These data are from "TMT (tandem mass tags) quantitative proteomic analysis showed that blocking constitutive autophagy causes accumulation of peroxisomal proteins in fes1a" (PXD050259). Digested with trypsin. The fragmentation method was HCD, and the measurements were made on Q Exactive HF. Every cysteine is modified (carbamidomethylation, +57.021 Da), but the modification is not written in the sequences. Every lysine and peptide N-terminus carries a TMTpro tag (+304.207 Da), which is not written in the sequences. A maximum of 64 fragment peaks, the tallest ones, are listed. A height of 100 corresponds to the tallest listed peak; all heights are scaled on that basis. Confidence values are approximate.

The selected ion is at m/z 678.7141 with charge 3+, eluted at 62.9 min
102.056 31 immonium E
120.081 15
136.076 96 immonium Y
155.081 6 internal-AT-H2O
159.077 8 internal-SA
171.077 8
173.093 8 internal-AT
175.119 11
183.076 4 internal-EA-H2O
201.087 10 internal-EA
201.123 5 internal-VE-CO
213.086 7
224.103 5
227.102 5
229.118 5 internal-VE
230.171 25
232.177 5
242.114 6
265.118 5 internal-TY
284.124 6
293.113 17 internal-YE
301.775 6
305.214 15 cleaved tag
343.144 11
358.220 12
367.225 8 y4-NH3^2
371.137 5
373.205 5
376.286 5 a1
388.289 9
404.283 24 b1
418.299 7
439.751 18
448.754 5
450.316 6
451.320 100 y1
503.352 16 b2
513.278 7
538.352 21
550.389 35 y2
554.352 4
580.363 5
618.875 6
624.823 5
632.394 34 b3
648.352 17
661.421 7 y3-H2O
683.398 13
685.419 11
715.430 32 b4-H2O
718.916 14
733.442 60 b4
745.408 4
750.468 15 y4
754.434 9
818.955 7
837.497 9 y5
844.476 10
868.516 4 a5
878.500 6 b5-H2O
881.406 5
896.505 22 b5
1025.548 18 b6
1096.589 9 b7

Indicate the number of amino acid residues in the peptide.
The peptide has 13 residues.

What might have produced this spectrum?
VVETYEATSAEVK
Estimated probability: 99%
Also possible: none

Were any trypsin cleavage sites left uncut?
The peptide contains none.